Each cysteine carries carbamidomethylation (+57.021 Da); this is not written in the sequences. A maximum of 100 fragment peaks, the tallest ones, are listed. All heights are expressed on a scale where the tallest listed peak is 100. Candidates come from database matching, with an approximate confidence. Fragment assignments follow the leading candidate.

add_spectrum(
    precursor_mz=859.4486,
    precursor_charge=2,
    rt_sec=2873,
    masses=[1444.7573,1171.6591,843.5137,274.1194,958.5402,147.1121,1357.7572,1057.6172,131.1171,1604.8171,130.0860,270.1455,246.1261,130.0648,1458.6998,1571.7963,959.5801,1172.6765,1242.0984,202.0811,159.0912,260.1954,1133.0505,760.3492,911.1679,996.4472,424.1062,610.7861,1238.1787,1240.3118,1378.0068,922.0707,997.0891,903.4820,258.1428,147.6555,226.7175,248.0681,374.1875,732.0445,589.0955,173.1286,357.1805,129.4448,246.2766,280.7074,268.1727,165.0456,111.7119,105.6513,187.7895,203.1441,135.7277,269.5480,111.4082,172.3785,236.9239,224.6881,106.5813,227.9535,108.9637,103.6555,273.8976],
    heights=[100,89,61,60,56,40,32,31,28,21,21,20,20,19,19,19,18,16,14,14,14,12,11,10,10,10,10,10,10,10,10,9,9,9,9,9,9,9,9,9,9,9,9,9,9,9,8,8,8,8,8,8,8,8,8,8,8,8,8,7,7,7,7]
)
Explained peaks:
147.1121  y1 +K
260.1954  y2 +I
843.5137  y7
958.5402  y8 +D
1057.6172  y9 +V
1171.6591  y10 +N
1357.7572  y11 +W
1444.7573  y12 +S
1604.8171  y13 +C
274.1194  b2 +IC
760.3492  b6
1458.6998  b12
1571.7963  b13 +I
130.0860  y1-NH3
246.1261  a2
248.0681  int CS
159.0912  immonium W
Shortlist: {"ICSWNVDGLRAWIK": "99%"}
Chemical formula: C78H120N22O20S; Calculated monoisotopic mass: 1716.8770 Da; Precursor mass error: +3.3 ppm; Matched intensity: 57%; Backbone bonds with an ion: 9 of 13; Taxon: Homo sapiens; Measured neutral mass: 1716.883 Da; Residues whose order the peaks leave open: G8-W12

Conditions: Source organism: Homo sapiens. Digestion was done with trypsin. Precursors were fragmented using HCD.